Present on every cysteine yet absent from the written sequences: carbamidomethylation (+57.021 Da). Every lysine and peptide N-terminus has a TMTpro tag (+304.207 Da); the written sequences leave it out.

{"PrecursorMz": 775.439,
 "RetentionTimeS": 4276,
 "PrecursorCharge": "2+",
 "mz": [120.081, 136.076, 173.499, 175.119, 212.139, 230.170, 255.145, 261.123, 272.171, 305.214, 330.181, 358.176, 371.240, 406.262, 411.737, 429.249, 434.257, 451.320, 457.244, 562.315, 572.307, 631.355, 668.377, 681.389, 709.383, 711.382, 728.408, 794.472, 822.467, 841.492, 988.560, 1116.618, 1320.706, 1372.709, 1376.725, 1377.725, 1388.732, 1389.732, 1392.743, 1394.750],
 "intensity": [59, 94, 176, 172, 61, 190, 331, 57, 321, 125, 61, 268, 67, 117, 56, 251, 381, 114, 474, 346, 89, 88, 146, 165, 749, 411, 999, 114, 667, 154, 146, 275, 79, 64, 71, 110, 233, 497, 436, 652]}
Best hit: EQFIPPYVPR
Assignment confidence: secure, 99%
PTMs: only the fixed ones
Elemental formula: C68[13C]7H113N15[15N]2O18
Theoretical neutral mass: 1548.8625 Da
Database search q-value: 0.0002
What each peak is:
728.408 → y6
709.383 → b3
822.467 → b4
457.244 → int(PPYV)
711.382 → y6-NH3
434.257 → b1
562.315 → b2
255.145 → y2-NH3
272.171 → y2
1116.618 → y9
358.176 → int(PPY)
175.119 → y1
681.389 → a3
841.492 → y7
988.560 → y8
305.214 → intact tag
406.262 → a1
794.472 → a4
136.076 → imm Y
631.355 → y5
371.240 → y3
120.081 → imm F
261.123 → int(PY)

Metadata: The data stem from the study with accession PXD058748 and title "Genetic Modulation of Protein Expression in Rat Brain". Sample species: Rattus norvegicus. Recorded for this sample: material: whole brain. The sample was digested using trypsin. For these measurements the instrument was Orbitrap Fusion and fragmentation was done by HCD.